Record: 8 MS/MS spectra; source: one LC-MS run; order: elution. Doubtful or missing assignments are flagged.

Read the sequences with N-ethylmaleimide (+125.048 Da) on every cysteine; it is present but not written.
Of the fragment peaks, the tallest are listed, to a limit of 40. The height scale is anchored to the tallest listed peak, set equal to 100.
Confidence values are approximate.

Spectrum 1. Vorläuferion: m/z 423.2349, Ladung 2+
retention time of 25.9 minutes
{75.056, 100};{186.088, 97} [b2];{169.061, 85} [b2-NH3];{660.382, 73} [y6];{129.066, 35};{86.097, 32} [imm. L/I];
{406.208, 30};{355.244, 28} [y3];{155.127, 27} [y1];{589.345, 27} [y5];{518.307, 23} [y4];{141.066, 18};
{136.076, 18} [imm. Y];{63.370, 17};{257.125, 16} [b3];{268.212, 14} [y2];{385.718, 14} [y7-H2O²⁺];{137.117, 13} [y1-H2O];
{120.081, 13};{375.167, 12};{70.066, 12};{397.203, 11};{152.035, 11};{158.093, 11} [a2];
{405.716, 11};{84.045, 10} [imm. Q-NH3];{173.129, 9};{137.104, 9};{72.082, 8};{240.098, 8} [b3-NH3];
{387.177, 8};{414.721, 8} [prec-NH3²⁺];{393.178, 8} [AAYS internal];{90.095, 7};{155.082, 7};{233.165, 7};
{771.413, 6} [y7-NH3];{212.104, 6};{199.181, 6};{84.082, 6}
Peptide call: GQAAYSIK[Label:13C(6)15N(2)] 99%
Calculated mass: 844.4534 Da
Explained intensity: 60%
Bonds covered: 6 of 7
Order taken from the database: G1-Q2

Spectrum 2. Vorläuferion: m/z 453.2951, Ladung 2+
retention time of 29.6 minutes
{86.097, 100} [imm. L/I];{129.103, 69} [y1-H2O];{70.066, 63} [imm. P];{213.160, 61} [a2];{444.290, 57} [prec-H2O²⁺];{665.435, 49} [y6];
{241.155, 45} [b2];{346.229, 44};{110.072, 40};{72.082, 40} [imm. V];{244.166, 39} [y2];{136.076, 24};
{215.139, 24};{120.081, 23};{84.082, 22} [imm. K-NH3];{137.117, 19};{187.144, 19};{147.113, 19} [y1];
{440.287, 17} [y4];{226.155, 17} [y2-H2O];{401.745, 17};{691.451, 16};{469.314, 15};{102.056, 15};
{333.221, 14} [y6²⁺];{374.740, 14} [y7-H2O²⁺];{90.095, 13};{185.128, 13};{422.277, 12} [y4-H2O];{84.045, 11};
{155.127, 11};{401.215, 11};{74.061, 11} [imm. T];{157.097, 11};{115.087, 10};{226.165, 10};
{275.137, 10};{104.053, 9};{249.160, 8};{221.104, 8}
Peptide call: [Delta:H(2)C(2)]-LTPKPVPK 70%

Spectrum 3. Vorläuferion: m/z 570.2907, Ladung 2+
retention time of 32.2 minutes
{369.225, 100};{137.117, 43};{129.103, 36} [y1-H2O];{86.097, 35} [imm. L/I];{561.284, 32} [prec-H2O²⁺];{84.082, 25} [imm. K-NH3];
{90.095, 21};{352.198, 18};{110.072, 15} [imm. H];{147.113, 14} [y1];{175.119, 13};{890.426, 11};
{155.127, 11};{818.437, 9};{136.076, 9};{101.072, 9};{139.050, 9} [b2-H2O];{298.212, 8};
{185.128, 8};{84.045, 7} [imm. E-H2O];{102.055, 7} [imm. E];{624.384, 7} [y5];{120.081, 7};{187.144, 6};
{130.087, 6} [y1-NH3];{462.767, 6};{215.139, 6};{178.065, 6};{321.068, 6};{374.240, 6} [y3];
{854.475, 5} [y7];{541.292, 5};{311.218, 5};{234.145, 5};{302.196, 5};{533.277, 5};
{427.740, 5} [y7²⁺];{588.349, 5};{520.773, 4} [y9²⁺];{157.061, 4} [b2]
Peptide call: [Acetyl]-GGETEHINLK 70%

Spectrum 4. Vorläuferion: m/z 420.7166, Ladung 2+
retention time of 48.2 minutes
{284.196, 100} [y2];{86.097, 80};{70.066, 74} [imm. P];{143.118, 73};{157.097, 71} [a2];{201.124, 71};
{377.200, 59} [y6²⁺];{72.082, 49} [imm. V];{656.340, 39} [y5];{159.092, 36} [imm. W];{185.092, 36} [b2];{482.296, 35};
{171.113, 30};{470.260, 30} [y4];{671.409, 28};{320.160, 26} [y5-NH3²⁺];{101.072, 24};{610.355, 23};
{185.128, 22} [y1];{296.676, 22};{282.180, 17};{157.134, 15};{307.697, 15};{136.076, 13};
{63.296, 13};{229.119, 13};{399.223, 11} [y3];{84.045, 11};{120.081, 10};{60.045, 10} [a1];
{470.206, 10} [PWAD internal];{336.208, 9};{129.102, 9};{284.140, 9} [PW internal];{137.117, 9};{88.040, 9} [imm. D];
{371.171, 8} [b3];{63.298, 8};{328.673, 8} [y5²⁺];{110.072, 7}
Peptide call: SPWADVR[Label:13C(6)15N(4)] 99%
Calculated mass: 839.4165 Da
Explained intensity: 53%
Bonds covered: 6 of 6
Order taken from the database: none

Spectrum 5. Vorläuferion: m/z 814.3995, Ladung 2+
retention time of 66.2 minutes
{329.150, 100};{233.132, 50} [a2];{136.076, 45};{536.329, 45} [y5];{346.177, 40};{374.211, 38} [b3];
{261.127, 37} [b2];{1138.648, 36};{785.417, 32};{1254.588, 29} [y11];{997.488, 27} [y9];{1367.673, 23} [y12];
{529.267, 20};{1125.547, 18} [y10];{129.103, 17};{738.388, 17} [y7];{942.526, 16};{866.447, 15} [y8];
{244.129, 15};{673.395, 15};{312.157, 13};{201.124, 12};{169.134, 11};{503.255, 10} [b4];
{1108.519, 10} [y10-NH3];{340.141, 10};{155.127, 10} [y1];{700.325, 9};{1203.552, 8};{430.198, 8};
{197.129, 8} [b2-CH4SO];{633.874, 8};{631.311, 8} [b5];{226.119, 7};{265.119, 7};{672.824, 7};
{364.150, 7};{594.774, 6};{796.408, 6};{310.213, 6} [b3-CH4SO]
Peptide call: M[Oxidation]ILEQMQSDPNAVK[Label:13C(6)15N(2)] 99%
Calculated mass: 1626.7837 Da
Explained intensity: 44%
Bonds covered: 8 of 13
Order taken from the database: M1-I2, S8-D9, P10-V13

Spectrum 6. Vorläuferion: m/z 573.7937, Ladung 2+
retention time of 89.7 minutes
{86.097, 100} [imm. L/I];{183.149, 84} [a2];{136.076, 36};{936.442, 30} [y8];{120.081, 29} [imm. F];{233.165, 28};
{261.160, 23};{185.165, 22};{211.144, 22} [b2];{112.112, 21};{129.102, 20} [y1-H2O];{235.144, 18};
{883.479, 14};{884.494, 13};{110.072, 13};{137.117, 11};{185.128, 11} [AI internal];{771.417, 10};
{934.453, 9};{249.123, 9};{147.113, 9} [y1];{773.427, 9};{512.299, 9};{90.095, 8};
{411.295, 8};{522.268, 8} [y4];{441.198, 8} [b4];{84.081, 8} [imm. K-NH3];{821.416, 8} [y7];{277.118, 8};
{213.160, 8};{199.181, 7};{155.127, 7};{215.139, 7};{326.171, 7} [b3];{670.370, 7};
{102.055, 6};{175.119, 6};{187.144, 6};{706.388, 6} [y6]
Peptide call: [Delta:H(2)C(2)]-ALDDAINNFK 80%

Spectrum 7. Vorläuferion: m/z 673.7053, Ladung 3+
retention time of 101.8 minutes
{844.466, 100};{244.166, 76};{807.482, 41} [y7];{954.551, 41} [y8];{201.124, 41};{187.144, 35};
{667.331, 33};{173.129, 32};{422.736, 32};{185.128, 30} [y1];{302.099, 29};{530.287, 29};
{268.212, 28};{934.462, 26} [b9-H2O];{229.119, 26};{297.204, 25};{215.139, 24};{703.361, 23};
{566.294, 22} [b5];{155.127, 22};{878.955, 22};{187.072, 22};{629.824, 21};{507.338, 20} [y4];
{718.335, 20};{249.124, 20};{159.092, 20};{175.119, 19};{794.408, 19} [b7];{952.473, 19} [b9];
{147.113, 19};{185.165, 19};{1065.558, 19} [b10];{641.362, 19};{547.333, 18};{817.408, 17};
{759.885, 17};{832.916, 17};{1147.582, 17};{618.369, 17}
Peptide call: R[Label:13C(6)15N(4)]NDAVIDASLFSNVVSK[Label:13C(6)15N(2)]R[Label:13C(6)15N(4)] 90%
Calculated mass: 2018.0903 Da
Explained intensity: 22%
Bonds covered: 7 of 17
Order taken from the database: R1-V5, I6-D7, A8-S9, S12-V14, V15-K17

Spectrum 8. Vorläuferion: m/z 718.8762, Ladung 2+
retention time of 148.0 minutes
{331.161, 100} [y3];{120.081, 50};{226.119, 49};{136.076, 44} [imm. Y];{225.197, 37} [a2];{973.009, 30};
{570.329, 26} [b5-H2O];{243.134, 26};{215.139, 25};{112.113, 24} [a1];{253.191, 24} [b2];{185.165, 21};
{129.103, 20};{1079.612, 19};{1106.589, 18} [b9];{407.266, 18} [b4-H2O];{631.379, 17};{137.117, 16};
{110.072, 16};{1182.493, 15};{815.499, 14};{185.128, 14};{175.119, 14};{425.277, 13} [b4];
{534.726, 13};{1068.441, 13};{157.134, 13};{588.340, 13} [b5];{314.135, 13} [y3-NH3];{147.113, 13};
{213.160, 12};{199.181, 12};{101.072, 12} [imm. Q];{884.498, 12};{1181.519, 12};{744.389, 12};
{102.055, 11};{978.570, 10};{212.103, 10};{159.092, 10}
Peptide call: [Delta:H(2)C(2)]-ILATYYQNLPQS 40%

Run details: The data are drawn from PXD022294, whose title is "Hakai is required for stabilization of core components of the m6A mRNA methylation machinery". Sample origin: Drosophila melanogaster. The study asks how the E3 ubiquitin ligase Hakai contributes to the m6A mRNA methyltransferase complex in Drosophila S2R+ cells. Proteome analyses compared Hakai-depleted cells with lacZ dsRNA control cells using SILAC forward and reverse label swaps, and label-free proteomes were acquired for control knockdowns. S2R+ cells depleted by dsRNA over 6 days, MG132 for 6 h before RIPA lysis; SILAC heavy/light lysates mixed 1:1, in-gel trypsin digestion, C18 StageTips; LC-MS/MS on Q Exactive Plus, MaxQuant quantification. Sample conditions: strain: S2R+; material: cells; silac mix: Hakai knockdown (heavy) vs lacZ control knockdown (light), forward. Enzymatic digestion was performed using trypsin. Fragmentation: HCD; instrument: Q Exactive Plus.